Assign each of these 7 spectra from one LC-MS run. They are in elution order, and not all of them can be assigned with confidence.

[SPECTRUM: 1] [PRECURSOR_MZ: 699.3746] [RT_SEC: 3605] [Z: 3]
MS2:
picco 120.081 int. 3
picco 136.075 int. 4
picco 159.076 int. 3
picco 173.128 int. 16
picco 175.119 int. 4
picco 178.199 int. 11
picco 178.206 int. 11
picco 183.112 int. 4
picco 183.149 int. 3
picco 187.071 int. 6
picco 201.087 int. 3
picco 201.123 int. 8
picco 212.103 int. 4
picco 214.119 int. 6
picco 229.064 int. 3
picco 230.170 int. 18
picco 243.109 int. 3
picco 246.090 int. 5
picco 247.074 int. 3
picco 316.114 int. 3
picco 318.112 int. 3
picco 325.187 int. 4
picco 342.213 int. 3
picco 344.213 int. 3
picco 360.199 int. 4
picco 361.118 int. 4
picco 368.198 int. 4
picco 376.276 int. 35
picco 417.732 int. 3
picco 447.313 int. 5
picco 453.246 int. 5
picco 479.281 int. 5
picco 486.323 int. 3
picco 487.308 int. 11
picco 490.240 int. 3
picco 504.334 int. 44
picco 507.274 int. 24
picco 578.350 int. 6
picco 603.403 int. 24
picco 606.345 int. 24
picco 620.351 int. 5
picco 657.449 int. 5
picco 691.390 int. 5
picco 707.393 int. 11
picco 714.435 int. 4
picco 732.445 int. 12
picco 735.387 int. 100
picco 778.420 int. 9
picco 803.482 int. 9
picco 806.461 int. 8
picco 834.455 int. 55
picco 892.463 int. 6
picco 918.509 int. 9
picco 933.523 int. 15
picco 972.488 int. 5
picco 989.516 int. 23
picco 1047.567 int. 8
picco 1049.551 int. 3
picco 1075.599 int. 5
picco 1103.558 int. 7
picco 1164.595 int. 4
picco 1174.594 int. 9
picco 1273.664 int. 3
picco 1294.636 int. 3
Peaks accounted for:
376.276,y1 +K[TMT6plex]
504.334,y2 +Q
603.403,y3 +V
732.445,y4 +E
803.482,y5 +A
918.509,y6 +D
1049.551,y7 +M
344.213,b2 +[TMT6plex]-GG
507.274,b3 +Y
606.345,b4 +V
735.387,b5 +E
834.455,b6 +V
933.523,b7 +V
1047.567,b8 +N
486.323,y2-H2O
487.308,y2-NH3
714.435,y4-H2O
479.281,a3
578.350,a4
707.393,a5
806.461,a6
159.076,int DA-CO
187.071,int DA
201.087,int AE
214.119,int VN
246.090,int NM
247.074,int MD
316.114,int DAE
318.112,int MDA
361.118,int NMD
136.075,imm Y
230.170,intact tag
Proposed sequence: [TMT6plex]-GGYVEVVNMDAEVQK[TMT6plex] [confident]
Elemental formula: C86[13C]8H152N20[15N]2O29S
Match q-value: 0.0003
From protein: Alanine aminotransferase 1 (Gpt, Q8QZR5)
Residues the ladder does not order: G1-G2

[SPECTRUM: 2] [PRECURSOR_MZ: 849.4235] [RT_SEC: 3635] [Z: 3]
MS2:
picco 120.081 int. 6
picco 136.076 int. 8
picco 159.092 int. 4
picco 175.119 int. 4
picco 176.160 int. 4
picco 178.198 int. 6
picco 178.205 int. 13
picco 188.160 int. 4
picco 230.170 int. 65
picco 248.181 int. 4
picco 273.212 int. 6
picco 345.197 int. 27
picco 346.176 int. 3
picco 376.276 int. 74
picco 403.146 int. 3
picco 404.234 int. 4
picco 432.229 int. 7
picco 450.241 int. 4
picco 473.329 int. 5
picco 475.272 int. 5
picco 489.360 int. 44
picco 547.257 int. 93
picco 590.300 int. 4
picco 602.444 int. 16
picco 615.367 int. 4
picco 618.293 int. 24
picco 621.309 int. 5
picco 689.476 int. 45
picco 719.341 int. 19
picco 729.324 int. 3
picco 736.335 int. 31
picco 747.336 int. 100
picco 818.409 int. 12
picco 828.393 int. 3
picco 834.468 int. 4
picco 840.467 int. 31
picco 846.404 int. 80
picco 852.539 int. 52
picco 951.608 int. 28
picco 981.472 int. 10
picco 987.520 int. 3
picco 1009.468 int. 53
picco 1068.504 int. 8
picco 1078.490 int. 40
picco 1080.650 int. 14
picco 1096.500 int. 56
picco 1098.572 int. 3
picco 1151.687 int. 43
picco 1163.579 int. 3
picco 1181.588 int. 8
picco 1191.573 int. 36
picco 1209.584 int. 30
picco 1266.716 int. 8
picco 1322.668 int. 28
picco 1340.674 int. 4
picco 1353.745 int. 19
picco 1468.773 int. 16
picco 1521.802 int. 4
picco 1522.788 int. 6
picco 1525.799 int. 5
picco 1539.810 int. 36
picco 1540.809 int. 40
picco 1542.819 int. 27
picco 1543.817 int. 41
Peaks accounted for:
175.119,y1 +R
1098.572,y9
615.367,b4
473.329,a3
230.170,intact tag
Proposed sequence: [TMT6plex]-TVANLSGC[Carbamidomethyl]EATDSEALIHC[Carbamidomethyl]LR [possible]; alternatively [TMT6plex]-ESGSDGSTAESQPAEK[TMT6plex]QHSR [unlikely]
Another sequence also explains some of the peaks.
Likely interfering peptide: [TMT6plex]-DSDAEVYSIIK[TMT6plex] (2+, m/z 849.47): y1 376.276, b2 432.229, y2 489.360, b3 547.257, y3 602.444, b4 618.293, y4 689.476, b5 747.336, b6 846.404, y5 852.539, y6 951.608, b7 1009.468, y7 1080.650, b8 1096.500, y8 1151.687, b9 1209.584, y9 1266.716, b10 1322.668, y10 1353.745

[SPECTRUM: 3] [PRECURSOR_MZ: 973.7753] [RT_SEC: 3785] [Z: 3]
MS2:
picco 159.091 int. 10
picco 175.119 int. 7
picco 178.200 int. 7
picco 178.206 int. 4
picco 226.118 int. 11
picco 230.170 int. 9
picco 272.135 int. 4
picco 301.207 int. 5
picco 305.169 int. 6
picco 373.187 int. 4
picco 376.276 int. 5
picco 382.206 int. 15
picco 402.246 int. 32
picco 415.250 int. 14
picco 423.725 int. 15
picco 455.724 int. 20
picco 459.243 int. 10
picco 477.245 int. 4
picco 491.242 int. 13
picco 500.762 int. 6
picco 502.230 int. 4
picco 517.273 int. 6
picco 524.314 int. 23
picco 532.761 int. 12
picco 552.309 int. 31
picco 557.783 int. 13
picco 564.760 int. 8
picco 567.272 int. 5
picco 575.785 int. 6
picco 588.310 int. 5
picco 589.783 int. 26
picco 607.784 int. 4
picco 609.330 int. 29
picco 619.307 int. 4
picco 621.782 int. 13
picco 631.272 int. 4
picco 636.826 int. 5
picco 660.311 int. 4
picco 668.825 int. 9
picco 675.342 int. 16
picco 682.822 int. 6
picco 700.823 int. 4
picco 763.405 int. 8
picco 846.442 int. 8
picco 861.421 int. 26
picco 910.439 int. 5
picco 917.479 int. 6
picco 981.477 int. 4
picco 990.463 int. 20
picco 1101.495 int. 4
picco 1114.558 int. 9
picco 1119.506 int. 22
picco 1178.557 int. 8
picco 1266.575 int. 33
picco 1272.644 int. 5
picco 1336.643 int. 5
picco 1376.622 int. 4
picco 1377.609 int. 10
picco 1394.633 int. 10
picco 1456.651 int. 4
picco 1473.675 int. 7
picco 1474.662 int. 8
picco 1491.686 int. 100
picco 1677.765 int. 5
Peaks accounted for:
175.119,y1 +R
402.246,y3 +LN
517.273,y4 +D
588.310,y5 +A
675.342,y6 +S
861.421,y7 +W
990.463,y8 +E
1119.506,y9 +E
1266.575,y10 +F
1394.633,y11 +Q
1491.686,y12 +P
1677.765,y13 +W
301.207,b1 +[TMT6plex]-A
415.250,b2 +N
552.309,b3 +H
609.330,b4 +G
305.169,b4(2+)
763.405,b6 +PG
382.206,b6(2+)
910.439,b7 +M[Oxidation]
455.724,b7(2+)
981.477,b8 +A
491.242,b8(2+)
564.760,b9(2+) +M[Oxidation]
621.782,b10(2+) +N
272.135,y2-NH3
1101.495,y9-H2O
1376.622,y11-H2O
1377.609,y11-NH3
1473.675,y12-H2O
1474.662,y12-NH3
846.442,b7-CH4SO
917.479,b8-CH4SO
1178.557,b10-CH4SO
524.314,a3
226.118,int PQ
373.187,int PQF
502.230,int PQFE
631.272,int PQFEE
159.091,imm W
230.170,intact tag
Proposed sequence: [TMT6plex]-ANHGPGM[Oxidation]AM[Oxidation]NWPQFEEWSADLNR [confident]
Elemental formula: C124[13C]4H184N35[15N]O39S2
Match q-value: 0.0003
From protein: Protein kinase C and casein kinase substrate in neurons protein 2 (Pacsin2, Q9WVE8)
Residues the ladder does not order: P5-G6, L21-N22

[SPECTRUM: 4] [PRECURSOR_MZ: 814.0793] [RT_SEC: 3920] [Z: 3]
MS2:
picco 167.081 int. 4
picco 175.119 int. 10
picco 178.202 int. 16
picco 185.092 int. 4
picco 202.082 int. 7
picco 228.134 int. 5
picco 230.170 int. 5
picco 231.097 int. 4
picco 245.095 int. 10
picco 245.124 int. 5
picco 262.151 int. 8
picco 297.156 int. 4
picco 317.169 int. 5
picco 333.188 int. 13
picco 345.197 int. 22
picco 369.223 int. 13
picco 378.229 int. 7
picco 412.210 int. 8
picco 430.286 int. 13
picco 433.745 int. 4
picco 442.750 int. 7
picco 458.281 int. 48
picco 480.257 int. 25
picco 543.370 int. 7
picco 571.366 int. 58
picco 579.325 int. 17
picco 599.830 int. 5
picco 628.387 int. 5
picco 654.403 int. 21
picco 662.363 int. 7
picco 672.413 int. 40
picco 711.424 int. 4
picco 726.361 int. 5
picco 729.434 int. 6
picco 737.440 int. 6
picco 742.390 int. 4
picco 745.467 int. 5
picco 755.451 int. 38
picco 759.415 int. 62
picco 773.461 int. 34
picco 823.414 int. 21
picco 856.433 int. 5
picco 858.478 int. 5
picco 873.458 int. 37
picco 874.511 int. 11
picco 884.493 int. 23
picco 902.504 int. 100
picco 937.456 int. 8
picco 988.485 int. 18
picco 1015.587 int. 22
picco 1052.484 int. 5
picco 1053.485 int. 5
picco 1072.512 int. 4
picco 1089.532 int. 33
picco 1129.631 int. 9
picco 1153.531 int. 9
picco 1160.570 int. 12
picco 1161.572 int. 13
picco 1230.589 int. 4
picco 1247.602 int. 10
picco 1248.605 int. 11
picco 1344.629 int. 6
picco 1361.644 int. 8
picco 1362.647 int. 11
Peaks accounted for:
175.119,y1 +R
262.151,y2 +S
333.188,y3 +A
480.257,y4 +F
579.325,y5 +V
726.361,y6 +M[Oxidation]
823.414,y7 +P
412.210,y7(2+)
937.456,y8 +N
1052.484,y9 +D
1153.531,y10 +T
345.197,b1 +[TMT6plex]-D
458.281,b2 +I
571.366,b3 +I
672.413,b4 +T
773.461,b5 +T
902.504,b6 +E
1015.587,b7 +L
1129.631,b8 +N
245.124,y2-NH3
662.363,y6-CH4SO
759.415,y7-CH4SO
873.458,y8-CH4SO
988.485,y9-CH4SO
1089.532,y10-CH4SO
1160.570,y11-CH4SO
1247.602,y12-CH4SO
1361.644,y13-CH4SO
654.403,b4-H2O
755.451,b5-H2O
884.493,b6-H2O
430.286,a2
543.370,a3
745.467,a5
874.511,a6
202.082,int NS
228.134,int LN
231.097,int TE
245.095,int PM[Oxidation]
230.170,intact tag
1053.485,y9 13C
1161.572,y11-CH4SO 13C
1248.605,y12-CH4SO 13C
1362.647,y13-CH4SO 13C
Proposed sequence: [TMT6plex]-DIITTELNSATDNPM[Oxidation]VFASR [confident]
Elemental formula: C101[13C]4H171N26[15N]O37S
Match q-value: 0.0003
From protein: Histidine ammonia-lyase (Hal, P35492)
Residues the ladder does not order: S9-A10

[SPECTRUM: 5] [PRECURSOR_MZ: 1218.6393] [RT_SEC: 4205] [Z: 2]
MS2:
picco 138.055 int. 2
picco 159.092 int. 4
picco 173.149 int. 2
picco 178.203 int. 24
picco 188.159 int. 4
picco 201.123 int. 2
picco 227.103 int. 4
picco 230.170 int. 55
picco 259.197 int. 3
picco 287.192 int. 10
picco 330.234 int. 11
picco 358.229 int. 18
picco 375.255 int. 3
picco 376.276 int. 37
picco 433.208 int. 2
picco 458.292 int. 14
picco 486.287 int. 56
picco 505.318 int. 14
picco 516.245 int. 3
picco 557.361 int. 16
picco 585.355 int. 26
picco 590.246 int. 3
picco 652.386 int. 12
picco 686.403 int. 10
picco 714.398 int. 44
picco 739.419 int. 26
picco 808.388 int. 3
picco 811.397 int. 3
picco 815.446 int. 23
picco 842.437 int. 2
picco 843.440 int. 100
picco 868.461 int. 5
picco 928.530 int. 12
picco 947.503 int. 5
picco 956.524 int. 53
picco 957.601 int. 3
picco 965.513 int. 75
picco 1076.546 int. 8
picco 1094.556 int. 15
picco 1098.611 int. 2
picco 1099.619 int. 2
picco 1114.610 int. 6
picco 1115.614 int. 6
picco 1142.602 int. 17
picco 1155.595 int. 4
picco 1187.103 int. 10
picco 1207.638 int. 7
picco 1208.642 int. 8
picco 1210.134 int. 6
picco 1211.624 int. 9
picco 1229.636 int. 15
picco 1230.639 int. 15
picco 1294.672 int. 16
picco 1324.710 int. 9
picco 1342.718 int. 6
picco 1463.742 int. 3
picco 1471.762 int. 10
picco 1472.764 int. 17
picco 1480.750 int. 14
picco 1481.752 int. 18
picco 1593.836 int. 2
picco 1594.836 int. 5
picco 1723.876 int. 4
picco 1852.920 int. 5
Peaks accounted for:
376.276,y1 +K[TMT6plex]
505.318,y2 +E
652.386,y3 +F
739.419,y4 +S
868.461,y5 +E
965.513,y6 +P
1094.556,y7 +E
1207.638,y8 +L
1294.672,y9 +S
1480.750,y10 +W
1593.836,y11 +I
287.192,b1 +[TMT6plex]-G
358.229,b2 +A
486.287,b3 +Q
585.355,b4 +V
714.398,b5 +E
843.440,b6 +E
956.524,b7 +I
1142.602,b8 +W
1229.636,b9 +S
1342.718,b10 +L
1471.762,b11 +E
947.503,y6-H2O
1076.546,y7-H2O
1211.624,b9-H2O
1324.710,b10-H2O
259.197,a1
330.234,a2
458.292,a3
557.361,a4
686.403,a5
815.446,a6
928.530,a7
1114.610,a8
1210.134,p-NH3(2+)
201.123,int SL
227.103,int EP
516.245,int EIWS
590.246,int PESFE
159.092,imm W
230.170,intact tag
1115.614,a8 13C
1208.642,y8 13C
1230.639,b9 13C
1472.764,b11 13C
1481.752,y10 13C
Proposed sequence: [TMT6plex]-GAQVEEIWSLEPESFEK[TMT6plex] [confident]
Elemental formula: C105[13C]8H172N22[15N]2O35
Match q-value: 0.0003
From protein: Ubiquitin carboxyl-terminal hydrolase isozyme L5 (Uchl5, Q9WUP7)
Residues the ladder does not order: none

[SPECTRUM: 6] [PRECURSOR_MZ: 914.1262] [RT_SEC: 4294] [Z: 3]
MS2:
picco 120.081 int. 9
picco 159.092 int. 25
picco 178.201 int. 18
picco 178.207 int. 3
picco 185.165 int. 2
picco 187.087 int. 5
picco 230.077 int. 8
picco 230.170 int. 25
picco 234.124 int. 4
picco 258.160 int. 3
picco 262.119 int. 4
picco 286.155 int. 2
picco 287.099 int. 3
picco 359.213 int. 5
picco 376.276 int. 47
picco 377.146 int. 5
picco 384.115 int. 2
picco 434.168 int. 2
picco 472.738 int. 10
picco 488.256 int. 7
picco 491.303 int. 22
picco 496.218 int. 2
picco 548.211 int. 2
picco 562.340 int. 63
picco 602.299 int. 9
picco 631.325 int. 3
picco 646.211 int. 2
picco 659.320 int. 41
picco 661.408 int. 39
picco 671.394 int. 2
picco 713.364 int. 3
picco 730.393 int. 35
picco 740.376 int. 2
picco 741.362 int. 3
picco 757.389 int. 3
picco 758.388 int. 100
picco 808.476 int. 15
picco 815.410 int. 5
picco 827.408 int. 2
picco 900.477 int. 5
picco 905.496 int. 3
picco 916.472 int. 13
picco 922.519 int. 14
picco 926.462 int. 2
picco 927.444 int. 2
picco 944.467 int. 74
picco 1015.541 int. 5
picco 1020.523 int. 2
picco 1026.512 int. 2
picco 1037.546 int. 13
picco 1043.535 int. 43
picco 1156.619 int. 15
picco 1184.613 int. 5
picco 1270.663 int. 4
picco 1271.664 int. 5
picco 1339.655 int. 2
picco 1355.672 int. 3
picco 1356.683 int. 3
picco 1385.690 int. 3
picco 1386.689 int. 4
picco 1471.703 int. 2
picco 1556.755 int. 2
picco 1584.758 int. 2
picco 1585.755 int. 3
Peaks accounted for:
376.276,y1 +K[TMT6plex]
491.303,y2 +D
562.340,y3 +A
661.408,y4 +V
808.476,y5 +F
922.519,y6 +N
1037.546,y7 +D
1184.613,y8 +F
1355.672,y10 +GN
1584.758,y12 +ND
359.213,b1 +[TMT6plex]-E
488.256,b2 +E
602.299,b3 +N
659.320,b4 +G
758.388,b5 +V
944.467,b6 +W
1043.535,b7 +V
1156.619,b8 +L
1270.663,b9 +N
1385.690,b10 +D
1556.755,b12 +GN
905.496,y6-NH3
1020.523,y7-NH3
740.376,b5-H2O
741.362,b5-NH3
926.462,b6-H2O
927.444,b6-NH3
1026.512,b7-NH3
631.325,a4
730.393,a5
916.472,a6
1015.541,a7
230.077,int ND
234.124,int NF-CO
258.160,int VW-CO
262.119,int NF
286.155,int VW
287.099,int NDG
377.146,int NFD
434.168,int DGNF
120.081,imm F
159.092,imm W
230.170,intact tag
1271.664,b9 13C
1356.683,y10 13C
1386.689,b10 13C
1585.755,y12 13C
Proposed sequence: [TMT6plex]-EENGVWVLNDGNFDNFVADK[TMT6plex] [confident]
Elemental formula: C117[13C]8H184N28[15N]2O39
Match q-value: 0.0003
From protein: Protein disulfide-isomerase A4 (Pdia4, P08003)
Residues the ladder does not order: G11-N12

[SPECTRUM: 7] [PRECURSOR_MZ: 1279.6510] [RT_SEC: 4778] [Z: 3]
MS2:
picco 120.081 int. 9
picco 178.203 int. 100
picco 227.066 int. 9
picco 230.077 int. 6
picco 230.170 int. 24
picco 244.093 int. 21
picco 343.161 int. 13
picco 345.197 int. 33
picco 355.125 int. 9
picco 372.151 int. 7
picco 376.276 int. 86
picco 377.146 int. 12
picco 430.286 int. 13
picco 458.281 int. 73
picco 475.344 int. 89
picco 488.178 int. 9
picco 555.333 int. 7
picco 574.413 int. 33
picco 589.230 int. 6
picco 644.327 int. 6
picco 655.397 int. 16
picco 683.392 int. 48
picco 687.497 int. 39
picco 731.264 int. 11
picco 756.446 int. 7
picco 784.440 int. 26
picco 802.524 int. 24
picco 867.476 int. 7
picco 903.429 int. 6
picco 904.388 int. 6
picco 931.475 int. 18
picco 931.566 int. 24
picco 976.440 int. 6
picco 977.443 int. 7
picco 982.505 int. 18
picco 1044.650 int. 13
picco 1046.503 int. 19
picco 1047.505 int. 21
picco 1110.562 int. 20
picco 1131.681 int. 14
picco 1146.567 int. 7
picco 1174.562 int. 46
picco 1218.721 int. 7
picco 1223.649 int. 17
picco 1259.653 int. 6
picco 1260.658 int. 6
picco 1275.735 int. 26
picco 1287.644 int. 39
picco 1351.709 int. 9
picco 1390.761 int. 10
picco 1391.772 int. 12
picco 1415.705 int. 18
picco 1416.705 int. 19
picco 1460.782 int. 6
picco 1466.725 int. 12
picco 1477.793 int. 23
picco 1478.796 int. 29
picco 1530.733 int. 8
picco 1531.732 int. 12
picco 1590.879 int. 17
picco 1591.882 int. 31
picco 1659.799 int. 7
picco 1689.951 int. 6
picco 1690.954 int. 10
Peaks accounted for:
376.276,y1 +K[TMT6plex]
475.344,y2 +V
574.413,y3 +V
687.497,y4 +L
802.524,y5 +D
931.566,y6 +E
1044.650,y7 +L
1131.681,y8 +S
1218.721,y9 +S
1275.735,y10 +G
1390.761,y11 +D
1477.793,y12 +S
1590.879,y13 +I
1689.951,y14 +V
345.197,b1 +[TMT6plex]-D
458.281,b2 +L
555.333,b3 +P
683.392,b4 +Q
784.440,b5 +T
931.475,b6 +M[Oxidation]
1046.503,b7 +D
1174.562,b8 +Q
1287.644,b9 +I
1415.705,b10 +Q
1530.733,b11 +D
867.476,b6-CH4SO
982.505,b7-CH4SO
1110.562,b8-CH4SO
1223.649,b9-CH4SO
1351.709,b10-CH4SO
1466.725,b11-CH4SO
430.286,a2
655.397,a4
756.446,a5
1146.567,a8
1259.653,a9
230.077,int ND
244.093,int DQ
343.161,int NDL
372.151,int QDQ
377.146,int FND
589.230,int PQTM[Oxidation]D
120.081,imm F
230.170,intact tag
1047.505,b7 13C
1260.658,a9 13C
1391.772,y11 13C
1416.705,b10 13C
1478.796,y12 13C
1531.732,b11 13C
1591.882,y13 13C
1690.954,y14 13C
Proposed sequence: [TMT6plex]-DLPQTM[Oxidation]DQIQDQFNDLVISDGSSLEDLVVK[TMT6plex] [confident]
Elemental formula: C160[13C]8H272N38[15N]2O59S
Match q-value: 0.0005
From protein: Polyadenylate-binding protein-interacting protein 2 (Paip2, Q9D6V8)
Residues the ladder does not order: Q12-L16

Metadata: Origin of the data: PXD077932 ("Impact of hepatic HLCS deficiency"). Sample origin: Mus musculus. Sample details: run type: fraction series; material: liver; genotype: Hlcs floxed; time: 24 h fasted; tmt mix: eGFP-injected control and iCre-injected Hlcs liver knockout; fraction: 14. Enzymatic digestion was performed using trypsin. The instrument in this experiment was Orbitrap Fusion Lumos; ions were fragmented by HCD.